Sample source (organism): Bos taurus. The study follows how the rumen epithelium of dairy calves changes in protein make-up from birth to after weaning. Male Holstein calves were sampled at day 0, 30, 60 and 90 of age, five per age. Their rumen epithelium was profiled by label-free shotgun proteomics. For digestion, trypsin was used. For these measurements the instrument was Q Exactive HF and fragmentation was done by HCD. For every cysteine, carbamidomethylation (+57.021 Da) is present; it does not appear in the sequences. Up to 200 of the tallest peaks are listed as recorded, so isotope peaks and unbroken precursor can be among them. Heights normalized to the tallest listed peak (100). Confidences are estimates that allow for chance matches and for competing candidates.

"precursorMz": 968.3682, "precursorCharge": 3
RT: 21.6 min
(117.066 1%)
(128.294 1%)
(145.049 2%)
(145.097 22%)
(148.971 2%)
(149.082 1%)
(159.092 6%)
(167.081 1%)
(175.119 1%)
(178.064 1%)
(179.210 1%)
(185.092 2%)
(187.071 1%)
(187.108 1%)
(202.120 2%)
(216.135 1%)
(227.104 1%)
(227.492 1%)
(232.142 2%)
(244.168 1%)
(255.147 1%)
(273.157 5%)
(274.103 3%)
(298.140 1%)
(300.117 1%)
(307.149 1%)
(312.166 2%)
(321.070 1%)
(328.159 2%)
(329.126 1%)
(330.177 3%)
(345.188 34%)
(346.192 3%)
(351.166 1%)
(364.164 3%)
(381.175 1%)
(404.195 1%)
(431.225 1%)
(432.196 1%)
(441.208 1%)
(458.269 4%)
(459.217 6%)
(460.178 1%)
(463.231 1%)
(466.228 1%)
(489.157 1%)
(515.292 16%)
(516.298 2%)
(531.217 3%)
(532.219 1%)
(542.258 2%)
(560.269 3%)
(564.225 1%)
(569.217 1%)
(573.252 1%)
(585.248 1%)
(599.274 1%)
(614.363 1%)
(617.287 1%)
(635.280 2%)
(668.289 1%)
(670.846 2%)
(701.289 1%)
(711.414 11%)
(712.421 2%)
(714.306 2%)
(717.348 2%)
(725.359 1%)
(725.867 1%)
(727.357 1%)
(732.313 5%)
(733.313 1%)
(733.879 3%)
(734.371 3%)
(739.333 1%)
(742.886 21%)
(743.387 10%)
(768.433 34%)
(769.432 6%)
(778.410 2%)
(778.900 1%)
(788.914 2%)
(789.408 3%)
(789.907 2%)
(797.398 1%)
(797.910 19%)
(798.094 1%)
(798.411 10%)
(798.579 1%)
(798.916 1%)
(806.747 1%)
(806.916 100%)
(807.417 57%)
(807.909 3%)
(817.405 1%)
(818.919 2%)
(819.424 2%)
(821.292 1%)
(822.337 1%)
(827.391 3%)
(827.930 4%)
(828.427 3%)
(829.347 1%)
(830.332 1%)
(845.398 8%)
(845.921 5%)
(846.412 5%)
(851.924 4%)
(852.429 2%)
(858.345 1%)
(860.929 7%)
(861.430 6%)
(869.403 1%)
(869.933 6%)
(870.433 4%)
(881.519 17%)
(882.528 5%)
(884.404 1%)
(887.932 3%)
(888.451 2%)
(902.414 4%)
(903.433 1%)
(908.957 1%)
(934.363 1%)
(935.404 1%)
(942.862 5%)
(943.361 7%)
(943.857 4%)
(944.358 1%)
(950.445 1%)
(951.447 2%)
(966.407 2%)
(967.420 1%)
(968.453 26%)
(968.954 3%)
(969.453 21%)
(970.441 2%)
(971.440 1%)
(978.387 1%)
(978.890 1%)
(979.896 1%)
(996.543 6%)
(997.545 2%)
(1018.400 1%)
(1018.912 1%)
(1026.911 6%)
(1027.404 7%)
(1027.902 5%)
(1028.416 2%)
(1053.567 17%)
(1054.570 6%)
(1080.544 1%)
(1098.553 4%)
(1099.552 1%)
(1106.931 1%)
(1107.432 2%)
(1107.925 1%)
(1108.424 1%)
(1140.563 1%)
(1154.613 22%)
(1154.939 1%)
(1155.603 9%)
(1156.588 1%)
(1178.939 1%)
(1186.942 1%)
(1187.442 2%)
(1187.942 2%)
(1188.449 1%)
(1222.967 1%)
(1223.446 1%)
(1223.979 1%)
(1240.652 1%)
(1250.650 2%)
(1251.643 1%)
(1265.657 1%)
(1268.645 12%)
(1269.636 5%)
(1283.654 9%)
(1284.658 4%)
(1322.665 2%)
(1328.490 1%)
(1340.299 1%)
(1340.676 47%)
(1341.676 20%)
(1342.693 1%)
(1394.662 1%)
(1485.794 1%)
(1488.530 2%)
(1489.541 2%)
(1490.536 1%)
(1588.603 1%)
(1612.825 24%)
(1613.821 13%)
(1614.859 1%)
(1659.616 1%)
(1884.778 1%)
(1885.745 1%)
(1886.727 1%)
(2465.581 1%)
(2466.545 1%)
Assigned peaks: 244.168 y2; 404.195 y3; 564.225 y4; 701.289 y5; 829.347 y6; 966.407 y7; 1328.490 y10; 1488.530 y11; 942.862 y15^2; 978.387 y16^2; 1026.911 y17^2; 1106.931 y18^2; 1186.942 y19^2; 274.103 b3; 460.178 b4; 531.217 b5; 821.292 y13-NH3^2; 934.363 y15-NH3^2; 1018.400 y17-NH3^2; 117.066 a2; 159.092 W immonium; 532.219 b5 13C; 943.361 y15^2 13C; 943.857 y15^2 13C2; 944.358 y15^2 13C3; 978.890 y16^2 13C; 1027.404 y17^2 13C; 1027.902 y17^2 13C2; 1107.432 y18^2 13C; 1107.925 y18^2 13C2; 1108.424 y18^2 13C3; 1187.442 y19^2 13C; 1187.942 y19^2 13C2; 1188.449 y19^2 13C3; 1489.541 y11 13C; 1490.536 y11 13C2
Candidate: SGEWACCPAPEAVCCSDHQHCCPK
Assignment confidence: probable
Other contenders: -
Molecular formula: C115H171N37O40S6
Calculated mass: 2902.0808 Da
Error: +0.7 ppm
Matched intensity: 9%
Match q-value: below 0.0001
From protein: Progranulin (GRN, E1BHY6)
Position in protein: 387-410
Observed mass: 2902.083 Da
Residues the ladder does not order: S1-E3, P10-V13, C15-D17, P23-K24